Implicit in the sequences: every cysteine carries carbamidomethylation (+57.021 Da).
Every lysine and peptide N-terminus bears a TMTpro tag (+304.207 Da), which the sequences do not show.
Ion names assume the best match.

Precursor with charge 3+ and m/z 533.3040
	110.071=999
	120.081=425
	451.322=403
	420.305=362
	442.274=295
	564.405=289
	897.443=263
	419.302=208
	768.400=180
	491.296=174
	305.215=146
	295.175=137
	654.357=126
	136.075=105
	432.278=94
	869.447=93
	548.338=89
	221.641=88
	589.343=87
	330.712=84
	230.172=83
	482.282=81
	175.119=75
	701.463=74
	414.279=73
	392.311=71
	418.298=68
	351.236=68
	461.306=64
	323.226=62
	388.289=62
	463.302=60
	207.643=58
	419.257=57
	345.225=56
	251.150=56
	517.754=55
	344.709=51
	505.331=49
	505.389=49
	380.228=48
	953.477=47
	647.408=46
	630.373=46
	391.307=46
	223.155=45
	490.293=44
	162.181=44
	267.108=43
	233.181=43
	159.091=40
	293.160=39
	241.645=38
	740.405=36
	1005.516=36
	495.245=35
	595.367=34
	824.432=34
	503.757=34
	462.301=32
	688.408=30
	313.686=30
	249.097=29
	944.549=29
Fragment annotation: 451.322: y1 +K, 564.405: y2 +L, 701.463: y3 +H, 351.236: y3²⁺, 944.549: y5 +NE, 491.296: b1 +W, 654.357: b2 +Y, 768.400: b3 +N, 897.443: b4 +E, 517.754: b5²⁺ +H, 463.302: a1, 740.405: a3, 869.447: a4, 223.155: int. HL-CO, 249.097: int. EH-H2O, 251.150: int. HL, 267.108: int. EH, 110.071: imm(H), 136.075: imm(Y), 159.091: imm(W), 305.215: tag ion
Peptide call: WYNEHLK
How sure: 99%
PTMs: only the fixed ones
Chemical formula: C63[13C]14H114N14[15N]4O18
Precursor mass error: -0.5 ppm
Cleavages seen: 6 of 6
Precursor neutral mass: 1596.890 Da
Order not shown by the fragments: none

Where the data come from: Sample species: Homo sapiens. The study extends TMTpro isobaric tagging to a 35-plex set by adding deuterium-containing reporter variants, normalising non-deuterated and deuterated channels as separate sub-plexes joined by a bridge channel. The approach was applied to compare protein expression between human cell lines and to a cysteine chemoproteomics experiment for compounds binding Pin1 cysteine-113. Sample conditions: material: cells. The protease used was trypsin. Ions fragmented via HCD.